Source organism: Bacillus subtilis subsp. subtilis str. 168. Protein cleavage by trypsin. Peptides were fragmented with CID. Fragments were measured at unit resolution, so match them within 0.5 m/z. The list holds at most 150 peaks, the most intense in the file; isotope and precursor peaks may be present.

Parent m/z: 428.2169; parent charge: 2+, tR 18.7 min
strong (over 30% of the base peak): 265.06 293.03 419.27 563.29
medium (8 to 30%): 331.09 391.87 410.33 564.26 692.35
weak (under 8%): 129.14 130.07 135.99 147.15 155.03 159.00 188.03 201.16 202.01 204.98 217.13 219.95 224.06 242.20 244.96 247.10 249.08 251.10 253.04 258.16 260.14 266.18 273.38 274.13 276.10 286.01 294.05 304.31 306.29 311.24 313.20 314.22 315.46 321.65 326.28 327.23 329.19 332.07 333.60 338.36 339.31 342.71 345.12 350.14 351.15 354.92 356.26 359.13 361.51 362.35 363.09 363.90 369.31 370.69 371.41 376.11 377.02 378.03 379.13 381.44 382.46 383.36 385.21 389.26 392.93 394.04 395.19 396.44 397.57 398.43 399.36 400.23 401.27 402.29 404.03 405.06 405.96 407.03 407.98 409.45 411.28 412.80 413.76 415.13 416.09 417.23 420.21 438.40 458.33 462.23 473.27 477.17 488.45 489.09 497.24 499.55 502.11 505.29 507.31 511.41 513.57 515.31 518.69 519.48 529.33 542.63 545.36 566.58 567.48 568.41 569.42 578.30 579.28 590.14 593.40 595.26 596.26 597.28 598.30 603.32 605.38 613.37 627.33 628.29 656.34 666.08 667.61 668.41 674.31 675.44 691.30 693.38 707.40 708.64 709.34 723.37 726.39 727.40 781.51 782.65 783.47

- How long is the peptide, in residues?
  7 residues.

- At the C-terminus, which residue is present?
  K (lysine).

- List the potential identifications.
    YETMAIK | firm

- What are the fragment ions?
  147.15 y1 | 265.06 a2 | 293.03 b2 | 331.09 y3 | 394.04 b3 | 395.19 b3 iso1 | 419.27 parent-H2O++ | 462.23 y4 | 563.29 y5 | 564.26 y5 iso1 | 674.31 y6-H2O | 675.44 y6-H2O iso1 | 691.30 b6-H2O | 692.35 y6 | 693.38 y6 iso1 | 709.34 b6

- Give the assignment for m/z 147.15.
  Assignment for m/z 147.15: y1, i.e. the last residue (K), charge 1+.